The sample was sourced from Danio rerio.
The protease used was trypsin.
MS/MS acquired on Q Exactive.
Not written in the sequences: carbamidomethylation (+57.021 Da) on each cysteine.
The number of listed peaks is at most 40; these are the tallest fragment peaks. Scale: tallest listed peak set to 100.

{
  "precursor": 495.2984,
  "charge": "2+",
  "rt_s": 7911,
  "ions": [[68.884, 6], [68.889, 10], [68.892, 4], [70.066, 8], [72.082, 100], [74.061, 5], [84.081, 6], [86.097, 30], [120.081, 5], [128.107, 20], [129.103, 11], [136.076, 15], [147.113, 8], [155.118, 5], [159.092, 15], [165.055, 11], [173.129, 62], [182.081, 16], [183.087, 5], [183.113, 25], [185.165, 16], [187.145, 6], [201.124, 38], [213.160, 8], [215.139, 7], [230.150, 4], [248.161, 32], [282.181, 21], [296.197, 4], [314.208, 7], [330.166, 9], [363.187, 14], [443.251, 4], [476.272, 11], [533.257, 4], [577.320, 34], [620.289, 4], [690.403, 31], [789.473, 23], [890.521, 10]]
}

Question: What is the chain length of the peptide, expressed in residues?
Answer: The peptide has 9 residues.

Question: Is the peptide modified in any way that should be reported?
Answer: No.

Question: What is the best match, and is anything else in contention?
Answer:
1. VTVITLDTK - confident

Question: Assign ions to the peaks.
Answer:
- y1, 147.113
- y2, 248.161
- y3, 363.187
- y4, 476.272
- y5, 577.320
- y6, 690.403
- y7, 789.473
- y8, 890.521
- b2, 201.124
- y1-H2O, 129.103
- y2-H2O, 230.150
- b2-H2O, 183.113
- b3-H2O, 282.181
- a2, 173.129
- internal-VI-CO, 185.165
- internal-IT-CO, 187.145
- internal-VI, 213.160
- internal-IT, 215.139
- internal-TVI-H2O, 296.197
- internal-TVI, 314.208
- internal-TLD, 330.166
- internal-ITLD, 443.251
- Imm-V, 72.082
- Imm-T, 74.061
- Imm-K-NH3, 84.081
- Imm-L/I, 86.097

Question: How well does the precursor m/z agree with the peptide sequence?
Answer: Calc. m/z 495.2975, error +1.8 ppm.

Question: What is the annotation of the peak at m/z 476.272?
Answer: m/z 476.272 is y4: the last 4 residues (LDTK), charge 1+.

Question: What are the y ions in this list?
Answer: y1, y2, y3, y4, y5, y6, y7 and y8.

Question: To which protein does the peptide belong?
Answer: Myosin heavy chain, fast skeletal muscle (myhz1.3, B8A569), residues 60 to 68 (other genes whose proteins hold it: 4).